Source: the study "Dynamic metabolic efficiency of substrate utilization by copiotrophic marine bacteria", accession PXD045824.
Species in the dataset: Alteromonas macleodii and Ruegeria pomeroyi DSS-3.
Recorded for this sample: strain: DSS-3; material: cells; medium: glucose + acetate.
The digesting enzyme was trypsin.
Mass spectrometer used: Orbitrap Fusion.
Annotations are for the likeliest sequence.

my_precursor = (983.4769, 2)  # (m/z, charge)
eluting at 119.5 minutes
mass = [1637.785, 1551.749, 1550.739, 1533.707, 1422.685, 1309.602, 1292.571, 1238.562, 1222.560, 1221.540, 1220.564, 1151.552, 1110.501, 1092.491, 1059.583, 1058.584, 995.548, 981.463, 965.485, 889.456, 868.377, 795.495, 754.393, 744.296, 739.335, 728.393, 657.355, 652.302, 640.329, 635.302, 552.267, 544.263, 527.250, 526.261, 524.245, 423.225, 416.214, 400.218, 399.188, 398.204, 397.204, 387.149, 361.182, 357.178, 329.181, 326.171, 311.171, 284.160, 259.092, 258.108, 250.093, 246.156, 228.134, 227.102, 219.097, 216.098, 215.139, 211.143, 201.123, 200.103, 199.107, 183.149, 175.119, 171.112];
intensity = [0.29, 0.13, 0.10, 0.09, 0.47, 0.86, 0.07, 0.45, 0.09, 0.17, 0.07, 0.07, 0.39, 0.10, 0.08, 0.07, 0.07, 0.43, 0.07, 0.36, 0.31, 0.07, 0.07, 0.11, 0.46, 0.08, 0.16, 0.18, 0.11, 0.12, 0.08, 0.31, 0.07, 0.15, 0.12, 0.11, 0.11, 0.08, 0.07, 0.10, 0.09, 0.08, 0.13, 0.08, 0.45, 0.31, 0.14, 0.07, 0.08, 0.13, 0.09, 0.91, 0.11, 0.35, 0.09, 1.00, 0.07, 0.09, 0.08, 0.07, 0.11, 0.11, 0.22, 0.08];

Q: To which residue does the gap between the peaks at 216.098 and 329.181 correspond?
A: The interval measures 113.083 and matches leucine or isoleucine (L/I), residue mass 113.084.

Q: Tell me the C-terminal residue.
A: The residue is arginine (R).

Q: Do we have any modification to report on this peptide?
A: None.

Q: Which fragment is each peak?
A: 175.119 -> y1+ | 200.103 -> int. AQ | 201.123 -> int. IS | 216.098 -> b2+ | 228.134 -> int. NI | 246.156 -> y2+ | 258.108 -> int. QE | 311.171 -> b3-H2O+ | 329.181 -> b3+ | 361.182 -> y3+ | 398.204 -> b4-H2O+ | 399.188 -> b4-NH3+ | 400.218 -> int. SQLA | 416.214 -> b4+ | 524.245 -> y4+ | 526.261 -> b5-H2O+ | 640.329 -> b6-NH3+ | 652.302 -> y6+ | 657.355 -> b6+ | 728.393 -> b7+ | 739.335 -> y7+ | 868.377 -> y8+ | 981.463 -> y9+ | 1092.491 -> y10-H2O+ | 1110.501 -> y10+ | 1221.540 -> y11-NH3+ | 1238.562 -> y11+ | 1292.571 -> y12-NH3+ | 1309.602 -> y12+ | 1422.685 -> y13+ | 1533.707 -> y14-NH3+ | 1550.739 -> y14+ | 1551.749 -> y14+ isotope | 1637.785 -> y15+

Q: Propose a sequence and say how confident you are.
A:
- TNISQLAQELESGAYDAR, probability 99%

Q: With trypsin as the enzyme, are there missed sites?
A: Zero.

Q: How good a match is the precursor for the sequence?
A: Theoretical m/z 983.4793; mass error -2.4 ppm.

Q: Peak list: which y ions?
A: y1, y2, y3, y4, y6, y7, y8, y9, y10, y11, y12, y13, y14 and y15.

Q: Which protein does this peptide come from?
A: OmpA domain protein (SPO0055, Q5LWK2, Ruegeria pomeroyi), residues 424 to 441.